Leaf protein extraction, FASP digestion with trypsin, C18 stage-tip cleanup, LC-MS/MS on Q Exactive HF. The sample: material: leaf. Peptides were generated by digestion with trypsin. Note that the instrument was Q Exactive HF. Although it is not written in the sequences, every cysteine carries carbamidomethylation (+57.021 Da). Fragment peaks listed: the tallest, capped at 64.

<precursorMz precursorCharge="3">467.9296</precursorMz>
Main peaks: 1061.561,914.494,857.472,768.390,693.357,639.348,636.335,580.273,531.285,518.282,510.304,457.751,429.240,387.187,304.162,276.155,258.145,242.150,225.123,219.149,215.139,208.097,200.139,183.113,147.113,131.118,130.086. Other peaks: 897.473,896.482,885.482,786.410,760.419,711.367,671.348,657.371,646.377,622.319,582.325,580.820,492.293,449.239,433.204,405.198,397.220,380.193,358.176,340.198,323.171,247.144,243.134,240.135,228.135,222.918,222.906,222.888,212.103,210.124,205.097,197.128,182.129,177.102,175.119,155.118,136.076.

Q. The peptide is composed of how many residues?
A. Its length is 12 residues.

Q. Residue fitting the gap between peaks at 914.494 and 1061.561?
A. The gap amounts to 147.067; the matching residue is phenylalanine (F) at residue mass 147.068.

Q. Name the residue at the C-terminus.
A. Lysine, i.e. K.

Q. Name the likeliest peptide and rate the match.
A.
#1 LQVFGPNKLEEK (confident, 99%)

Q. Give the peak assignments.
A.
ion	m/z
y1-NH3+	130.086
y1+	147.113
internal-FG-CO	177.102
internal-QV-CO	200.139
internal-FG	205.097
internal-PN	212.103
internal-LE-CO	215.139
internal-VF-CO	219.149
b2-NH3+	225.123
internal-QV	228.135
b2+	242.150
internal-LE	243.134
internal-VF	247.144
y2-H2O+	258.145
y2+	276.155
internal-PNK	340.198
y3-H2O+	387.187
internal-GPNK	397.220
y3+	405.198
y7++	429.240
y8-NH3++	449.239
y8++	457.751
y4+	518.282
y9++	531.285
y10++	580.820
internal-PNKLE	582.325
y11-NH3++	636.335
y5+	646.377
internal-PNKLEE	711.367
y6+	760.419
y7+	857.472
y8-H2O+	896.482
y8-NH3+	897.473
y8+	914.494
y9+	1061.561

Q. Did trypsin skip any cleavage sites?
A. 1 found, after K8.

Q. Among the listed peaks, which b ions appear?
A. b2.

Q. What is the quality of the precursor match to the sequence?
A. The theoretical value, m/z 467.9294, yields a relative error of +0.4 ppm.